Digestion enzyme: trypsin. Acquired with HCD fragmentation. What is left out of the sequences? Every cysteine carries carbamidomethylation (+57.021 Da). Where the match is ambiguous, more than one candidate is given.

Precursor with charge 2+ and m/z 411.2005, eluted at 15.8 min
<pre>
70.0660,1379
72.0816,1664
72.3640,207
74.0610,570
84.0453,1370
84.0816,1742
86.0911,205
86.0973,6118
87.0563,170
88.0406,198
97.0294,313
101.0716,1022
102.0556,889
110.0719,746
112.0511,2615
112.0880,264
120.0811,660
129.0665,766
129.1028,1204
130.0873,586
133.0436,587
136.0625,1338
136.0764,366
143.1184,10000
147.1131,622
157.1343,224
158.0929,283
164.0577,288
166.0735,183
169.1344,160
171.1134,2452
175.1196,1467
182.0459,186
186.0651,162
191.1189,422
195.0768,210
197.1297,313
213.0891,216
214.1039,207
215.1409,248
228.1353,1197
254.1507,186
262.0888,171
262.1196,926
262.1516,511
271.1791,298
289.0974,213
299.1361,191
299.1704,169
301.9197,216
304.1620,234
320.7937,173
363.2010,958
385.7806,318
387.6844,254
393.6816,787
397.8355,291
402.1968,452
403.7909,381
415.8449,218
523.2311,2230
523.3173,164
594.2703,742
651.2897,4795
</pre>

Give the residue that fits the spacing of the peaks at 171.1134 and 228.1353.
Observed difference: 57.0219. Matching residue: glycine (G). Residue mass: 57.0215.

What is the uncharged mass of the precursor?
Taking the proton mass 1.00728 off the m/z and then multiplying by 2 gives 820.386 Da.

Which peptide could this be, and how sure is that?
GLGACTSR
How sure: firm, 99%

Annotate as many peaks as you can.
y1 (175.1196) | y2 (262.1516) | y3 (363.2010) | y4 (523.2311) | y4++ (262.1196) | y5 (594.2703) | y6 (651.2897) | b2 (171.1134) | b3 (228.1353) | b4 (299.1704) | y1-NH3 (158.0929) | a2 (143.1184) | a4 (271.1791) | parent-H2O++ (402.1968) | int(GA-CO) (101.0716) | int(GA) (129.0665) | int(CT) (262.0888) | int(GAC) (289.0974) | imm(T) (74.0610) | imm(L/I) (86.0973) | imm(R-NH3) (112.0880) | imm(C(cam)) (133.0436)

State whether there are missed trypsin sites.
None.